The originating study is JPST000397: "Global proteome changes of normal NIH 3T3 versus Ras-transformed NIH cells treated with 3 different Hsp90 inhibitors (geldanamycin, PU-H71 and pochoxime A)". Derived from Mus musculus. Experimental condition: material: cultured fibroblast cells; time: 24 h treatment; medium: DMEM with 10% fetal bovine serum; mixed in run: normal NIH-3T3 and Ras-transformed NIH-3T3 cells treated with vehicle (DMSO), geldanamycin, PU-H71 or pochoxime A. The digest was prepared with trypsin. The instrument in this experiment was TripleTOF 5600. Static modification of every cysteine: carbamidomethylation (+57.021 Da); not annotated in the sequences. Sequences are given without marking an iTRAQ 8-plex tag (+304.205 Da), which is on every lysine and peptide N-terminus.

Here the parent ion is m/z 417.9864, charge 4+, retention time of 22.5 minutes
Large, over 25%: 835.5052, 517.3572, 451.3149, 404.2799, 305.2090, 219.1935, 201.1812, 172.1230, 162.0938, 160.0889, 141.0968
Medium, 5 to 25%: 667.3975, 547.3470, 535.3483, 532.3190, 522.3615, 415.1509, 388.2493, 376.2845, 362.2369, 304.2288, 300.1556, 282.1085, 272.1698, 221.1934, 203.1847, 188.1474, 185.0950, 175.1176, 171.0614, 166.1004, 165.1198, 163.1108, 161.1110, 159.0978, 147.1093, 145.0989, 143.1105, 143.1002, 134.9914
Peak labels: 451.3149 -> y1; 667.3975 -> y3; 404.2799 -> b1; 517.3572 -> b2; 535.3483 -> y2-NH3; 376.2845 -> a1; 300.1556 -> internal-LAD
Possible sequences:
1. VLADPSDDTK | 0.90
PTMs: only the fixed ones | Calculated mass: 1667.9191 Da | Mass error: -1.6 ppm | Share of listed intensity explained: 22% | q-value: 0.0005 | Protein match: Plectin (Plec, Q9QXS1) | Position in protein: 3645-3654 | Species: Mus musculus | Residues whose order the peaks leave open: A3-D7, D8-T9